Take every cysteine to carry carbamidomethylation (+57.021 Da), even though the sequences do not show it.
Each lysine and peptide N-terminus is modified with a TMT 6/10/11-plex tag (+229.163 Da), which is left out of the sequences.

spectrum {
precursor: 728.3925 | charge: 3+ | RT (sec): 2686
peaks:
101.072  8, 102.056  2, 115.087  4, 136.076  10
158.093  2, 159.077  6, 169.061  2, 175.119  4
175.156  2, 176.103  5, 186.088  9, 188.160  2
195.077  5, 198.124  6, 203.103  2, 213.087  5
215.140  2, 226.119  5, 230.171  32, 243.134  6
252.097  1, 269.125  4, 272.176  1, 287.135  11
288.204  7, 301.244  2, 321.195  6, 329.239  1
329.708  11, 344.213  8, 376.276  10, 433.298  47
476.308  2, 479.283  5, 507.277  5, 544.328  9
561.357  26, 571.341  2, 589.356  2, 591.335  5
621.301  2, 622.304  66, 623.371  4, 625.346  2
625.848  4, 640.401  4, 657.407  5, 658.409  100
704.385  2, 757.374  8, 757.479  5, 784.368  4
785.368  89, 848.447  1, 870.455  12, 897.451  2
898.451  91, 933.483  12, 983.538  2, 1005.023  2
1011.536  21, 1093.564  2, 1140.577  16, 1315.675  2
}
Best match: NYDYIIETGQVPQGK
Probability correct: 0.99
Also possible: none
Modified residues: only the fixed ones; Calculated monoisotopic mass: 2182.1676 Da; Precursor mass error: -5.4 ppm; Cleavages seen: 12 of 14; Organism: Danio rerio; Residues the ladder does not order: T8-Q10
Annotated peaks: 376.276: y1+, 433.298: y2+, 561.357: y3+, 658.409: y4+, 329.708: y4++, 757.479: y5+, 344.213: b1+, 507.277: b2+, 622.304: b3+, 785.368: b4+, 898.451: b5+, 1011.536: b6+, 1140.577: b7+, 544.328: y3-NH3+, 640.401: y4-H2O+, 321.195: y4-NH3++, 479.283: a2+, 757.374: a4+, 870.455: a5+, 983.538: a6+, 158.093: internal GQ-CO, 159.077: internal TG, 186.088: internal GQ, 198.124: internal PQ-CO, 215.140: internal IE-CO, 226.119: internal PQ, 243.134: internal IE, 269.125: internal TGQ-H2O, 287.135: internal TGQ, 101.072: imm Q, 102.056: imm E, 136.076: imm Y, 230.171: tag ion

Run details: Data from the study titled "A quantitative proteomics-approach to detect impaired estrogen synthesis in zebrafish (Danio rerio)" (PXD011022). The sample comes from Danio rerio. Tissue homogenized in urea/thiourea/CHAPS/TEAB; TCEP reduction, iodoacetamide alkylation, overnight trypsin digestion; TMT-6plex labelling and pooling; nanoLC gradient 5–95% acetonitrile, data-dependent acquisition on Q Exactive. Sample details: material: liver; time: 21 days exposure. Enzyme: trypsin. Instrument: Q Exactive.